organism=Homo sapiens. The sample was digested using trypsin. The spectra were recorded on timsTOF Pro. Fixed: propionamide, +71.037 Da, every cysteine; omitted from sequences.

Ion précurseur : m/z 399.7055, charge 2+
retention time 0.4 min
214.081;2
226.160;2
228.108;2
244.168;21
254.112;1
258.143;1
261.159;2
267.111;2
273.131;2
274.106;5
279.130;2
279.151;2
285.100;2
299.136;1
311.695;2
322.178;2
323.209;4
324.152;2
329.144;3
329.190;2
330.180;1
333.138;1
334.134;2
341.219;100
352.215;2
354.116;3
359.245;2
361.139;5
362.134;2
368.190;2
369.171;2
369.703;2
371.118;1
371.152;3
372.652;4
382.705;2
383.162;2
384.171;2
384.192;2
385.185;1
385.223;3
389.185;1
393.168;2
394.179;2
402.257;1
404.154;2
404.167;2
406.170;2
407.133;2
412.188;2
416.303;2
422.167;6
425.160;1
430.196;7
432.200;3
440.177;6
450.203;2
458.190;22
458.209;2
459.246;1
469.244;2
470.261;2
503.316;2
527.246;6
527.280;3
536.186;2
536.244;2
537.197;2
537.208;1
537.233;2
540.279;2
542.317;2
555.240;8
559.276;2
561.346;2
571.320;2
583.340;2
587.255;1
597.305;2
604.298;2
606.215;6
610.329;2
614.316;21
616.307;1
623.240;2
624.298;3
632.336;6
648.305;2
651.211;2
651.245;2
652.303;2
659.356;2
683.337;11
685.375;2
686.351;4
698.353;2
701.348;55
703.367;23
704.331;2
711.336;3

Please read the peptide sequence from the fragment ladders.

Taking the precursor at m/z 399.7055 with its charge of 2+, we get a neutral mass of 797.396 Da.

y series (read from the C-terminus; start 19.018, water plus a proton):
y2 244.168: +225.150 = maybe K + P; order not shown
y3 341.219: +97.051 = P
y4 470.261: +129.042 = E
y5 527.280: +57.019 = G
y6 614.316: +87.036 = S
y7 701.348: +87.032 = S
Mass difference, last y ion to MH+: 97.06 = P

For the b series, read from the N-terminus and start from a proton (1.007):
b? 329.144: +328.137 = a gap, left open
b? 458.190: +129.046 = E
b? 555.240: +97.050 = P
b? 652.303: +97.063 = P
Mass difference, last b ion to MH+ minus H2O: 128.09 = K

The peptide PSSGEPPK is the match, with a theoretical mass of 797.392 Da.

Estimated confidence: 99%
Matched peaks:
244.168  y2
341.219  y3
470.261  y4
527.280  y5
614.316  y6
701.348  y7
329.144  b4
458.190  b5
555.240  b6
652.303  b7
323.209  y3-H2O
683.337  y7-H2O
254.112  b3-H2O
440.177  b5-H2O
537.233  b6-H2O
430.196  a5
527.246  a6
624.298  a7
274.106  internal SGE
361.139  internal SSGE